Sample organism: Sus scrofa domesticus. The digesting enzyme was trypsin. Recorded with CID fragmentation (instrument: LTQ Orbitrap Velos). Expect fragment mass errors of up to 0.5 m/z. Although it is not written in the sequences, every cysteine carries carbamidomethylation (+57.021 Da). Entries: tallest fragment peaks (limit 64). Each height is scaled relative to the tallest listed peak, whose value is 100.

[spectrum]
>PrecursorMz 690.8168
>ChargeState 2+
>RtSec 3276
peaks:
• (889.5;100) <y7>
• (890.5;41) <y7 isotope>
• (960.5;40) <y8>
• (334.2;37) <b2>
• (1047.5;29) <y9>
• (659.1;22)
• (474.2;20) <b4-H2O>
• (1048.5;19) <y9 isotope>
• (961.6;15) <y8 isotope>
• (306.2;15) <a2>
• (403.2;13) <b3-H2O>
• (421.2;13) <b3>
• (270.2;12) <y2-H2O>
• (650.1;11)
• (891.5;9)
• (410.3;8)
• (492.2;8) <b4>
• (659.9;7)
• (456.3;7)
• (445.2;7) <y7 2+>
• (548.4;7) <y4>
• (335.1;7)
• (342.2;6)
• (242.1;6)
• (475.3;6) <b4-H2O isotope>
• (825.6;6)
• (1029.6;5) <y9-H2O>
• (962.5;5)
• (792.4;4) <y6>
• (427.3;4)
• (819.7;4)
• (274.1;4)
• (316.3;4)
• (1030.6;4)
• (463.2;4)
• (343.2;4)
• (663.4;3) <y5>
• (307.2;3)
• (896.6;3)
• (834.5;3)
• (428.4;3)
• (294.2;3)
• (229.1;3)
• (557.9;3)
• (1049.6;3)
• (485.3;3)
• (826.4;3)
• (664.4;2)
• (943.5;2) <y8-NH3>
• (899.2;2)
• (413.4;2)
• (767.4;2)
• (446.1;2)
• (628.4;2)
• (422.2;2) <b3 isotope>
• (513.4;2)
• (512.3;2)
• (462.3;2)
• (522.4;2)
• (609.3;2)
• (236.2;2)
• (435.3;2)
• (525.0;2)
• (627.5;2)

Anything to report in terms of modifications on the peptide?
Yes, the peptide is modified: oxidation on M1 and oxidation on M8.

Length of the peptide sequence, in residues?
Length: 11 residues.

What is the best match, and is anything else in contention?
1) M(+15.99)WSAPEDM(+15.99)LLR, near certain